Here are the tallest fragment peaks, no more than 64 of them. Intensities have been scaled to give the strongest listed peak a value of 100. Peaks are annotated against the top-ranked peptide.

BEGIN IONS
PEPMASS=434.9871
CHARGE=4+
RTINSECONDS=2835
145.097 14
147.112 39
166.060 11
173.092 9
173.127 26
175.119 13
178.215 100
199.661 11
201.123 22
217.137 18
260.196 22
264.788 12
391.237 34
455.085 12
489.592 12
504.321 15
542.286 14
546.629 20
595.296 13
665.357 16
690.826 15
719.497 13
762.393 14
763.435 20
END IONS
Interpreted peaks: 147.112 y1, 391.237 y3, 173.127 a2, 260.196 y2, 201.123 b2, 763.435 y7, 504.321 y4, 145.097 internal TA-CO, 595.296 b5, 173.092 internal TA
Assignment: VTAHWHK[GG]GTTLMIK
Certainty: 0.99
Modified residues: a diglycine remnant of ubiquitin on K7
Explained intensity: 43%
Protein match: Trafficking protein particle complex subunit 5 (TRAPPC5, Q8IUR0)
Observed mass: 1735.919 Da
Residues the ladder does not order: V1-T2, A3-W5, H6-K7, G8-T10

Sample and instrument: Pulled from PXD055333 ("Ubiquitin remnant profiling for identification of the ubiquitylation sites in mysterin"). The sample analysed here came from Homo sapiens. The sample: strain: HEK293T; material: cells; extract: K-ε-GG ubiquitin remnant peptide enrichment. Digested with trypsin. Instrument: Orbitrap Fusion Lumos, HCD.